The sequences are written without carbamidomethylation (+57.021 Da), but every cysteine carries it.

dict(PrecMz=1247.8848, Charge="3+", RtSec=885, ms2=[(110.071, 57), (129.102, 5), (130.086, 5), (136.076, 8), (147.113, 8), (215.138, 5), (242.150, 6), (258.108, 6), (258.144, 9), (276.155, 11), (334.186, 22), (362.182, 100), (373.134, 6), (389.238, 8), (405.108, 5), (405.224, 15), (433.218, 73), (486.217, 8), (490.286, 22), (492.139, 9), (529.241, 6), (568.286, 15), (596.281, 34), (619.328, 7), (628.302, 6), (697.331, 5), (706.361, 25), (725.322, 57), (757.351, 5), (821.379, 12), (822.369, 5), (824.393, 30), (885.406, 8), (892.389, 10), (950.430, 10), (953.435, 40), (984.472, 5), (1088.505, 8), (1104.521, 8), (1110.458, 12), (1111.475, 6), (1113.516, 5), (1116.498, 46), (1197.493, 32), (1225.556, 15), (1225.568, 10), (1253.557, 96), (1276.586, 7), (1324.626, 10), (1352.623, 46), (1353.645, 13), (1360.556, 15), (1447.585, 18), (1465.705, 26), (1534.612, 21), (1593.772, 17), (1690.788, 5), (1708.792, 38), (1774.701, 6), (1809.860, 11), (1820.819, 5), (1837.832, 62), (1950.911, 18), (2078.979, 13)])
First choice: (-17.03)-QLHAYEVEYHVLQDELQESSYSCEDSETLEK - 99%
Mods: cyclisation to pyroglutamate on the N-terminus | Formula: C161H237N39O62S | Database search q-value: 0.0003
What each peak is:
147.113,y1
276.155,y2
389.238,y3
490.286,y4
619.328,y5
706.361,y6
821.379,y7
950.430,y8
1110.458,y9
1197.493,y10
1360.556,y11
1447.585,y12
1534.612,y13
362.182,b3
433.218,b4
596.281,b5
725.322,b6
824.393,b7
953.435,b8
1116.498,b9
1253.557,b10
1352.623,b11
1465.705,b12
1593.772,b13
1708.792,b14
1837.832,b15
1950.911,b16
2078.979,b17
1104.521,b18 2+
129.102,y1-H2O
130.086,y1-NH3
258.144,y2-H2O
1774.701,y15-NH3
1690.788,b14-H2O
1820.819,b15-NH3
334.186,a3
405.224,a4
568.286,a5
697.331,a6
1088.505,a9
1225.556,a10
1324.626,a11
215.138,int TL
242.150,int LQ
258.108,int QE
373.134,int QDE
405.108,int CED
486.217,int LQDE
492.139,int SCED
529.241,int VEYH
110.071,H immonium
136.076,Y immonium

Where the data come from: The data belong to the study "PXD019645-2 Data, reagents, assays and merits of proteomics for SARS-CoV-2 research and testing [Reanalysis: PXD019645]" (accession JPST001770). Digested with trypsin. Data acquired on Orbitrap Fusion Lumos.